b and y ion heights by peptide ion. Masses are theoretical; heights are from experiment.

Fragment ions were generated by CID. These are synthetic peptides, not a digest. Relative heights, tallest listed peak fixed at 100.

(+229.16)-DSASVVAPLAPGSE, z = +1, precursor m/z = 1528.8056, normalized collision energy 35
- 859.472/100 b7+
- 1140.646/68 b10+
- 788.435/60 b6+
- 1069.609/32 b9+
- 689.367/30 b5+
- 590.298/16 b4+
- 503.266/5 b3+
- 956.525/5 b8+
- 670.341/4 y7+
- 1381.752/4 b13+
- 741.378/3 y8+
- 432.229/1 b2+
- 1294.720/1 b12+

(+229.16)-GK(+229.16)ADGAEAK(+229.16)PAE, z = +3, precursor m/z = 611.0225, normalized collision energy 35
- 415.760/100 b4++
- 1001.547/23 y8+
- 758.459/21 b9++
- 544.311/15 b7++
- 744.445/10 y5+
- 673.408/8 y4+
- 579.830/7 b8++
- 479.790/5 b6++
- 830.514/5 b4+
- 558.790/4 y9++
- 316.150/3 y3+
- 444.271/3 b5++
- 358.247/2 b3++
- 644.450/2 b2+
- 873.488/2 y6+
- 322.728/1 b2++
- 772.938/1 y11++
- 1087.615/1 b7+

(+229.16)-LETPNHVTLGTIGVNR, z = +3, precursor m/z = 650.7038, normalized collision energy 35
- 930.537/100 y9+
- 461.253/90 b6++
- 510.787/62 b7++
- 716.405/57 y7+
- 617.853/46 b9++
- 561.311/37 b8++
- 784.440/33 b5+
- 829.489/26 y8+
- 445.252/18 y4+
- 739.907/14 y14++
- 888.496/13 b15++
- 1029.605/13 y10+
- 472.297/12 b2+
- 659.383/12 y6+
- 558.336/11 y5+
- 804.429/11 y15++
- 781.941/10 b13++
- 573.345/8 b3+
- 583.836/7 y11++
- 831.475/7 b14++
- 921.499/7 b6+
- 640.857/5 y12++
- 696.888/5 b11++
- 689.383/4 y13++
- 753.430/4 b12++
- 343.254/3 b1+
- 388.230/3 y3+
- 289.162/2 y2+
- 358.706/2 y7++
- 415.248/2 y8++
- 465.772/2 y9++
- 515.306/2 y10++
- 670.397/2 b4+

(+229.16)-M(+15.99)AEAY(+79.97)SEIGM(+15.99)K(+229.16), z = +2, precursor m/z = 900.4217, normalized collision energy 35
- 891.352/100 b5+
- 580.333/60 y3+
- 1223.558/48 y8+
- 693.417/45 y4+
- 1220.511/44 b8+
- 1107.427/31 b7+
- 376.276/30 y1+
- 577.285/30 b3+
- 1424.568/30 b10+
- 377.206/27 b1+
- 822.459/26 y5+
- 1423.638/26 y10+
- 648.322/19 b4+
- 448.243/17 b2+
- 1152.521/17 y7+
- 1277.532/14 b9+
- 909.491/11 y6+
- 523.311/8 y2+
- 1352.601/5 y9+
- 978.384/3 b6+

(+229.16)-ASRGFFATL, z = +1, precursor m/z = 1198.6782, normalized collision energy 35
- 1067.583/100 b8+
- 544.340/61 b3+
- 966.536/41 b7+
- 895.499/26 b6+
- 898.478/26 y8+
- 811.446/20 y7+
- 748.430/14 b5+
- 388.239/11 b2+
- 601.362/7 b4+

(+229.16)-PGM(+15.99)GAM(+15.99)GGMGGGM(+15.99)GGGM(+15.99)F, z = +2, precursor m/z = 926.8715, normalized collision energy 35
- 1051.457/100 b9+
- 802.286/72 y9+
- 863.395/72 b7+
- 806.374/44 b6+
- 1369.557/44 b13+
- 1047.369/32 y12+
- 1108.479/28 b10+
- 1165.500/24 b11+
- 659.338/20 b5+
- 745.264/20 y8+
- 484.186/16 y5+
- 688.243/16 y7+
- 1194.405/16 y13+
- 1222.522/16 b12+
- 1426.578/12 b14+
- 1483.600/12 b15+
- 531.280/8 b3+
- 631.221/8 y6+
- 990.348/8 y11+
- 1322.463/8 y15+
- 1540.621/8 b16+

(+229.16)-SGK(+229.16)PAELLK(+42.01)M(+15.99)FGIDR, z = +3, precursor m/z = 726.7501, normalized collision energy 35
- 1002.566/100 b14++
- 514.811/79 b6++
- 712.948/62 b9++
- 571.353/51 b7++
- 627.895/48 b8++
- 754.355/35 y6+
- 366.244/22 b3++
- 888.510/21 b12++
- 859.999/19 b11++
- 607.320/17 y5+
- 924.461/13 y7+
- 786.465/12 b10++
- 931.524/10 y14++
- 945.052/10 b13++
- 460.251/9 y4+
- 899.571/9 b5+
- 230.629/8 y4++
- 1150.629/8 y9+
- 731.482/6 b3+
- 828.534/6 b4+
- 903.013/6 y13++
- 1447.761/6 y12+
- 450.289/5 b5++
- 1037.545/5 y8+
- 1141.698/5 b7+
- 1254.782/5 b8+
- 290.146/4 y2+
- 1028.614/4 b6+
- 317.202/3 b1+
- 374.224/2 b2+
- 675.858/2 y11++
- 1424.888/2 b9+
- 414.771/1 b4++
- 640.339/1 y10++
- 1279.672/1 y10+

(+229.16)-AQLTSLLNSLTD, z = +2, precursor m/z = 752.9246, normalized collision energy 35
- 730.430/100 b5+
- 956.598/93 b7+
- 1070.641/64 b8+
- 843.514/57 b6+
- 643.398/50 b4+
- 549.251/43 y5+
- 662.336/43 y6+
- 1270.757/43 b10+
- 542.350/21 b3+
- 862.452/21 y8+
- 1157.673/21 b9+
- 235.092/14 y2+
- 348.177/14 y3+
- 429.266/14 b2+
- 435.209/14 y4+
- 775.420/14 y7+
- 963.499/14 y9+

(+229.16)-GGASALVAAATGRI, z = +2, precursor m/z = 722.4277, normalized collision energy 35
- 656.880/100 b13++
- 686.403/96 b6+
- 785.472/72 b7+
- 573.319/55 b5+
- 856.509/55 b8+
- 927.546/44 b9+
- 758.452/34 y8+
- 659.383/33 y7+
- 1029.605/29 y11+
- 871.536/28 y9+
- 998.583/27 b10+
- 415.250/23 b3+
- 502.282/22 b4+
- 942.573/19 y10+
- 344.213/17 b2+
- 1157.664/16 y13+
- 588.346/15 y6+
- 1100.642/13 y12+
- 517.309/10 y5+
- 1099.631/9 b11+
- 287.192/8 b1+
- 446.272/6 y4+
- 345.224/5 y3+
- 1156.652/4 b12+
- 288.203/2 y2+